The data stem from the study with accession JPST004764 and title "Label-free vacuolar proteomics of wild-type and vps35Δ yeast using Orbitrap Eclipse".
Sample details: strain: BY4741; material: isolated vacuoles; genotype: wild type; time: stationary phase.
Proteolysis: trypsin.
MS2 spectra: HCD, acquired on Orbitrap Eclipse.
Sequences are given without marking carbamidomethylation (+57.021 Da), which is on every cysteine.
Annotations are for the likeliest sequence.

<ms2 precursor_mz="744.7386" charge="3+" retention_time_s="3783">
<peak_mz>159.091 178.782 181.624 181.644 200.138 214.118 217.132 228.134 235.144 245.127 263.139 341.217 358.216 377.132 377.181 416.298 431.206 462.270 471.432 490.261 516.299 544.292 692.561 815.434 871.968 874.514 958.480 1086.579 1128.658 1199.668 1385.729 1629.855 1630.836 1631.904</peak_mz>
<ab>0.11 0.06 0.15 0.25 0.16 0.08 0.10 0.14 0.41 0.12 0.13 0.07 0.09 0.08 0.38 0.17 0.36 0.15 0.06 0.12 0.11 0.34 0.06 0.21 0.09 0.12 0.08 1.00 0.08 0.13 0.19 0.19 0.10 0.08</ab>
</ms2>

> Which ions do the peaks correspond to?
416.298 [y(3)] | 874.514 [y(7)] | 1086.579 [y(9)] | 1199.668 [y(10)] | 1385.729 [y(11)] | 1629.855 [y(13)] | 815.434 [y(13)^2+] | 871.968 [y(14)^2+] | 263.139 [b(2)] | 377.181 [b(3)] | 490.261 [b(4)] | 200.138 [y(3)-17^2+] | 245.127 [b(2)-18] | 235.144 [a(2)] | 462.270 [a(4)] | 214.118 [int. VN] | 228.134 [int. NI] | 341.217 [int. NIL] | 431.206 [int. PFW] | 544.292 [int. LPFW] | 159.091 [imm W]

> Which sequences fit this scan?
YVNILPFWLPDLETDIRK (99%)